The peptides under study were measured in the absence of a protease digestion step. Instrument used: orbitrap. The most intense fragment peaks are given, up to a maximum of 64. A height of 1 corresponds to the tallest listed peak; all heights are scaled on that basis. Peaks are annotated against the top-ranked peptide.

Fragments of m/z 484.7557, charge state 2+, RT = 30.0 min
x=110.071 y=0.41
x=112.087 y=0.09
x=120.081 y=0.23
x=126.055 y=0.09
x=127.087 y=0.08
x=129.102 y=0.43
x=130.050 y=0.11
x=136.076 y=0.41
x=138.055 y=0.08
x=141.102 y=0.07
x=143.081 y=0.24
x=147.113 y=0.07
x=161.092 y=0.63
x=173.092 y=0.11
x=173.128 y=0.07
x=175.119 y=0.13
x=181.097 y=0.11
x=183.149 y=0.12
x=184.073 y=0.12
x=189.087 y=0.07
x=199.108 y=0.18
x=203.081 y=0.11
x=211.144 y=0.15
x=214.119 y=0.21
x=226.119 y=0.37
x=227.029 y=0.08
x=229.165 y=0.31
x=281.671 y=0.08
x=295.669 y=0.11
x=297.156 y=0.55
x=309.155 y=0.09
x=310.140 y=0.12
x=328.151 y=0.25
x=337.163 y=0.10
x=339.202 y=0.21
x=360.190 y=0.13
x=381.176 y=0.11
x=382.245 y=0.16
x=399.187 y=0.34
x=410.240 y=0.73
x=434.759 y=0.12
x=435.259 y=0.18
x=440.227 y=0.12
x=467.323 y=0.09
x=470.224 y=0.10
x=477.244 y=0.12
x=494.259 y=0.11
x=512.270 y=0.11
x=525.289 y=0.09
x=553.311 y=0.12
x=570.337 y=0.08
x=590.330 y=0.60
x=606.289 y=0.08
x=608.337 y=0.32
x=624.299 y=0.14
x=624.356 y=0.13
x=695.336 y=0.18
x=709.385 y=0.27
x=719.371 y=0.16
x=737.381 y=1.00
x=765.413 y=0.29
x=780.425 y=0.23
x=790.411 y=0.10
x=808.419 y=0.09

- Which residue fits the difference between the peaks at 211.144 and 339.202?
  Here the gap is 128.058, a match for glutamine (Q) with its residue mass of 128.059.

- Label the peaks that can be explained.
  161.092 -> y2+ | 211.144 -> b2+ | 339.202 -> b3+ | 410.240 -> b4+ | 608.337 -> b6+ | 737.381 -> b7+ | 808.419 -> b8+ | 143.081 -> y2-H2O+ | 214.119 -> y3-H2O+ | 590.330 -> b6-H2O+ | 719.371 -> b7-H2O+ | 790.411 -> b8-H2O+ | 183.149 -> a2+ | 382.245 -> a4+ | 709.385 -> a7+ | 780.425 -> a8+ | 297.156 -> internal PQA | 310.140 -> internal PTE-H2O | 328.151 -> internal PTE | 399.187 -> internal APTE | 470.224 -> internal PTEAA | 624.299 -> internal PQAPTE

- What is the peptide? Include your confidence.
  LPQAPTEAAA (0.98)

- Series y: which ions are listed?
  y2.

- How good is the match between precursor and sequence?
  Theory gives m/z 484.7560; the error is then -0.6 ppm.

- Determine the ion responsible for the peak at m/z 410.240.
  The peak at m/z 410.240 is the ion b4+, which here means the first 4 residues (LPQA), charge 1+.

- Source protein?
  Y-box-binding protein 3 (YBX3, P16989), residues 15 to 24.